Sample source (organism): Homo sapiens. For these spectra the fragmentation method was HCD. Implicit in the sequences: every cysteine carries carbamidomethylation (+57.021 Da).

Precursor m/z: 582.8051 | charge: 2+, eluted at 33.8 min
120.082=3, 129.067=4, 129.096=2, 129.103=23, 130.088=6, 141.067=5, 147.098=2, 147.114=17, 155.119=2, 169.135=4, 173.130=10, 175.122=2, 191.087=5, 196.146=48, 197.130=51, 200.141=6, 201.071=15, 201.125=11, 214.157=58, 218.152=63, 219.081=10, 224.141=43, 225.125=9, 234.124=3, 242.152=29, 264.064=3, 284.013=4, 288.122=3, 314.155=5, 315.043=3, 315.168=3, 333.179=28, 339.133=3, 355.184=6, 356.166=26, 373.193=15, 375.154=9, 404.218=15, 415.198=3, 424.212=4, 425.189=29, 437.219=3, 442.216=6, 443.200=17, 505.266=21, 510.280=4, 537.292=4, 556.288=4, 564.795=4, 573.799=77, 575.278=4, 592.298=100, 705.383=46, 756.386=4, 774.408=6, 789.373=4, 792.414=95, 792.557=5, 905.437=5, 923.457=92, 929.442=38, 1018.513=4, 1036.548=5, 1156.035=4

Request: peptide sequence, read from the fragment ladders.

A neutral mass of 1163.596 Da follows from the precursor at m/z 582.8051 with charge 2+.

y ladder, read from the C-terminal end, beginning with water plus a proton (19.018):
y1 147.114: +128.096 = K
y2 218.152: +71.038 = A
y3 333.179: +115.027 = D
y4 404.218: +71.039 = A
y5 505.266: +101.048 = T
y6 592.298: +87.032 = S
y7 705.383: +113.085 = L/I
y8 792.414: +87.031 = S
y9 923.457: +131.043 = M
y10 1036.548: +113.091 = L/I
Whole peptide (MH+) minus the last y ion: 128.05 = Q

Take a proton (1.007) as the start and read the b series from the N-terminus:
b2 242.152: +241.145 = perhaps L/I + Q (order unknown)
b3 373.193: +131.041 = M

The matched sequence, QLMSLSTADAK, has a theoretical mass of 1163.586 Da. Caveat: nothing in these steps tells L from I.

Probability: 0.99
Peak identities: y1-H2O at 129.103 | y1-NH3 at 130.088 | y1 at 147.114 | int MS-CO at 191.087 | y2-H2O at 200.141 | int MS-H2O at 201.071 | y2-NH3 at 201.125 | a2 at 214.157 | y2 at 218.152 | int MS at 219.081 | b2-H2O at 224.141 | b2-NH3 at 225.125 | b2 at 242.152 | int TAD at 288.122 | y3-H2O at 315.168 | y3 at 333.179 | b3-H2O at 355.184 | b3-NH3 at 356.166 | b3 at 373.193 | int STAD at 375.154 | y4 at 404.218 | b4-H2O at 442.216 | b4-NH3 at 443.200 | y5 at 505.266 | b5-NH3 at 556.288 | precursor-H2O^2 at 573.799 | y6 at 592.298 | y7 at 705.383 | y8-H2O at 774.408 | y8 at 792.414 | y9 at 923.457 | b9-H2O at 929.442 | y10 at 1036.548